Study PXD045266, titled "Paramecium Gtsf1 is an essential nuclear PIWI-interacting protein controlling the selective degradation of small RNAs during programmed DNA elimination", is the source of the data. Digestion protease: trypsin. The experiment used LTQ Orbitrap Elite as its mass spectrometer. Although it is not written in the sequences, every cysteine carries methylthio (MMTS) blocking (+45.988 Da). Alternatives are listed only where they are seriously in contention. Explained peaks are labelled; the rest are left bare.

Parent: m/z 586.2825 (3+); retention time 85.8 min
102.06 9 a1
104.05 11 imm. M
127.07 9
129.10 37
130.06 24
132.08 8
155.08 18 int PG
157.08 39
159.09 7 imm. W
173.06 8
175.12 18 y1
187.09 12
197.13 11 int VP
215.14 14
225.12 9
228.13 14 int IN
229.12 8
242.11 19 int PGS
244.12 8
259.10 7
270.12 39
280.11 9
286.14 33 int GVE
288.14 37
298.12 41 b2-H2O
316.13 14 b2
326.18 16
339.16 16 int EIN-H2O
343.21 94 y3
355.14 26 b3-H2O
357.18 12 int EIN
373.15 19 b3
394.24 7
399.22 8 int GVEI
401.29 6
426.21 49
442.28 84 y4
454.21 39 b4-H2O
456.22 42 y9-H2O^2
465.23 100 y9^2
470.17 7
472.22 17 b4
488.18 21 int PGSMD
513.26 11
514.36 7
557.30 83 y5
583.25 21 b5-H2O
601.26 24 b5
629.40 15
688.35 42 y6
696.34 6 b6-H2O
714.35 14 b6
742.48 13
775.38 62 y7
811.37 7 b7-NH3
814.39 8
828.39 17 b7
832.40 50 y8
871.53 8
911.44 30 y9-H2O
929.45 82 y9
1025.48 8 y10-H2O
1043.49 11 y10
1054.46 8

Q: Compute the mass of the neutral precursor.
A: In daltons, 1755.826, from (m/z − 1.00728) × 3.

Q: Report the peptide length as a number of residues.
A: Its length is 16 residues.

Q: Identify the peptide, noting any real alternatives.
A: EWGVEINPGSMDVPAR
Estimated probability: 0.99

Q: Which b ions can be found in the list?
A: b2, b3, b4, b5, b6 and b7.

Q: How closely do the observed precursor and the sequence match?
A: The deviation from the calculated m/z of 586.2823 is +0.4 ppm.

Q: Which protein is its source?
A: Uncharacterized protein (POCTA_138.1.T0710179, A0A8S1VPL6, Paramecium octaurelia), residues 335 to 350 (not unique: other genes encoding it, 1).

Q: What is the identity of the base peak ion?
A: Identity of m/z 465.23: y9^2 - the last 9 residues (PGSMDVPAR), charge 2+.